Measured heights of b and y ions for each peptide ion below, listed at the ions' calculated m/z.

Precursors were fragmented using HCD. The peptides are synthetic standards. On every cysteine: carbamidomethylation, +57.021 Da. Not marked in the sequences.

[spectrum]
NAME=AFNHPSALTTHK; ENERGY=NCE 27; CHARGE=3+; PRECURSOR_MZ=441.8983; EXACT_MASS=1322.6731
#mass/charge	RelativeIntensity	Annotation
147.113	138	y1
219.113	205	b2
243.637	73	y4++
284.172	211	y2
300.179	45	y5++
385.219	142	y3
427.740	214	y8++
470.215	65	b4
486.267	452	y4
496.270	183	y9++
553.291	824	y10++
599.351	196	y5
626.825	606	y11++
654.299	88	b6
670.388	99	y6
725.337	226	b7
757.420	117	y7
838.421	61	b8
854.473	999	y8

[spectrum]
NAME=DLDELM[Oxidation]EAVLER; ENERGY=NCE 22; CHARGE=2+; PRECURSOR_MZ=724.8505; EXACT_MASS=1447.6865
#mass/charge	RelativeIntensity	Annotation
175.119	243	y1
229.118	383	b2
304.162	300	y2
344.145	284	b3
417.246	765	y3
473.188	487	b4
488.760	191	y8++
516.314	420	y4
553.282	120	y9++
586.272	317	b5
587.351	410	y5
610.795	338	y10++
716.394	616	y6
733.307	166	b6
862.350	177	b7
863.429	999	y7
933.387	227	b8
976.513	623	y8
1032.455	479	b9
1105.556	236	y9
1145.539	145	b10
1220.583	436	y10

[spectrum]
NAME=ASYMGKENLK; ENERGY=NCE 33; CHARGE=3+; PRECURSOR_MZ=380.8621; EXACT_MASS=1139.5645
#mass/charge	RelativeIntensity	Annotation
147.113	549	y1
159.076	135	b2
260.197	138	y2
316.192	39	y5++
344.703	114	y6++
374.240	253	y3
410.223	258	y7++
491.755	64	y8++
503.282	366	y4
535.271	62	y9++
631.377	158	y5
688.399	999	y6
819.439	578	y7

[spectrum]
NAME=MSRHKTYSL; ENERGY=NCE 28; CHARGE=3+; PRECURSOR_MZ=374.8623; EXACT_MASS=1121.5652
#mass/charge	RelativeIntensity	Annotation
110.071	63	immonium H
132.102	860	y1
219.134	332	y2
256.624	56	b4++
320.671	248	b5++
371.195	377	b6++
375.181	263	b3
452.727	280	b7++
496.243	999	b8++
512.240	242	b4
640.335	173	b5
741.382	80	b6

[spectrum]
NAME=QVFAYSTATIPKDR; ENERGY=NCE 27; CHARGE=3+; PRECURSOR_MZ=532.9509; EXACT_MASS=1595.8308
#mass/charge	RelativeIntensity	Annotation
175.119	95	y1
228.134	151	b2
258.150	167	y4++
290.146	18	y2
314.692	34	y5++
365.216	34	y6++
375.203	24	b3
400.735	84	y7++
451.259	157	y8++
494.775	577	y9++
515.294	999	y4
576.306	952	y10++
611.825	627	y11++
628.378	124	y5
685.359	880	y12++
729.425	298	y6
734.893	63	y13++
800.462	174	y7
901.510	107	y8
988.542	130	y9
1151.605	33	y10

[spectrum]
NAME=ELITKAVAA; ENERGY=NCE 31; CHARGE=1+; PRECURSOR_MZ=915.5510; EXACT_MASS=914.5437
#mass/charge	RelativeIntensity	Annotation
243.134	526	b2
356.218	268	b3
457.266	170	b4
459.293	223	y5
585.361	190	b5
656.398	999	b6
755.466	737	b7
826.503	208	b8

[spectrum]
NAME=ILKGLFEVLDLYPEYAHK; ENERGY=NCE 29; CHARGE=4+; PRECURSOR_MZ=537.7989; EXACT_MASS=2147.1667
#mass/charge	RelativeIntensity	Annotation
147.113	39	y1
227.175	107	b2
284.172	65	y2
336.726	20	b6++
355.209	30	y3
355.270	12	b3
372.687	517	y6++
401.247	86	b7++
412.292	17	b4
416.880	29	y10+++
450.781	55	b8++
454.219	126	y7++
507.323	15	b9++
510.761	76	y8++
518.272	97	y4
525.376	70	b5
564.837	173	b10++
568.275	189	y9++
621.379	23	b11++
624.817	178	y10++
641.340	35	y16+++
647.315	128	y5
672.444	72	b6
679.035	37	y17+++
738.872	34	y12++
744.367	999	y6
801.487	249	b7
900.555	125	b8
907.431	126	y7
1020.515	45	y8
1128.666	128	b10
1135.542	49	y9
1241.750	15	b11

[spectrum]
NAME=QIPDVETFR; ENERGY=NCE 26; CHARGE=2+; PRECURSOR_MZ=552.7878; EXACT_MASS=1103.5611
#mass/charge	RelativeIntensity	Annotation
175.119	4	y1
242.150	179	b2
322.187	8	y2
423.235	28	y3
432.217	562	y7++
488.759	7	y8++
552.278	75	y4
651.346	94	y5
766.373	49	y6
863.426	999	y7
976.510	4	y8

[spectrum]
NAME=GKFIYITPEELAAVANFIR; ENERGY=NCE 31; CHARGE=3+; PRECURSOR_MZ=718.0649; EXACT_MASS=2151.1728
#mass/charge	RelativeIntensity	Annotation
175.119	153	y1
186.124	76	b2
288.203	77	y2
310.679	2	y5++
333.192	31	b3
360.214	40	y6++
395.732	13	y7++
412.239	9	b7++
431.251	13	y8++
435.271	80	y3
446.276	111	b4
487.793	6	y9++
525.287	20	b9++
549.314	403	y4
589.808	94	b10++
609.340	104	b5
616.835	9	y11++
620.352	999	y5
646.350	55	b11++
665.362	63	y12++
681.869	46	b12++
715.886	36	y13++
717.387	25	b13++
719.420	679	y6
722.424	186	b6
790.457	818	y7
802.440	7	b15++
823.471	155	b7
861.494	486	y8
920.524	4	b8
974.578	82	y9
1049.567	40	b9
1103.621	36	y10
1178.609	162	b10
1232.663	13	y11
1291.693	34	b11
1329.716	20	y12
1362.730	14	b12
1433.767	21	b13

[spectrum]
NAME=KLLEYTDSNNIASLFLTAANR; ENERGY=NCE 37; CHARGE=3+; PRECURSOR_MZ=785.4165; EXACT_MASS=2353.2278
#mass/charge	RelativeIntensity	Annotation
175.119	309	y1
242.186	63	b2
289.162	95	y2
355.270	97	b3
360.199	228	y3
431.236	377	y4
484.313	162	b4
532.284	879	y5
532.767	35	b9++
589.788	251	b10++
645.368	743	y6
647.376	190	b5
748.424	123	b6
792.436	999	y7
863.451	170	b7
905.520	200	y8
950.483	96	b8
962.507	24	b17++
992.552	571	y9
1063.589	795	y10
1176.674	37	y11
1178.569	499	b10
1291.653	55	b11

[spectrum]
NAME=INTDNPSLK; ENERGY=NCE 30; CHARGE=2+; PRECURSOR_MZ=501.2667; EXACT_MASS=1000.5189
#mass/charge	RelativeIntensity	Annotation
147.113	493	y1
228.134	448	b2
329.182	61	b3
444.282	234	y4
444.725	59	y8++
558.325	216	y5
673.352	341	y6
774.399	999	y7
888.442	678	y8

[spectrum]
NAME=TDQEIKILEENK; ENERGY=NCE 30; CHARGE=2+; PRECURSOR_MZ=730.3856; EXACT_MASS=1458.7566
#mass/charge	RelativeIntensity	Annotation
147.113	312	y1
217.082	240	b2
261.156	716	y2
345.140	351	b3
390.198	257	y3
474.183	999	b4
493.798	23	y8++
519.241	400	y4
558.319	18	y9++
587.267	381	b5
600.311	14	b10++
622.348	710	y10++
632.325	532	y5
679.862	324	y11++
715.362	99	b6
745.409	592	y6
828.446	471	b7
873.504	884	y7
941.530	248	b8
986.588	577	y8
1070.573	187	b9
1115.631	349	y9
1199.615	194	b10
1243.689	96	y10
1313.658	103	b11

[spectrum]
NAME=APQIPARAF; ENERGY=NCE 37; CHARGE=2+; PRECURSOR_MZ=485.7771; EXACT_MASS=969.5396
#mass/charge	RelativeIntensity	Annotation
166.086	8	y1
169.097	86	b2
237.123	7	y2
281.161	44	y5++
297.156	92	b3
337.703	1	y6++
367.719	4	b7++
393.224	25	y3
401.732	1	y7++
410.240	22	b4
450.259	30	y8++
464.262	34	y4
561.314	999	y5
674.398	277	y6
734.431	2	b7
802.457	206	y7
899.510	13	y8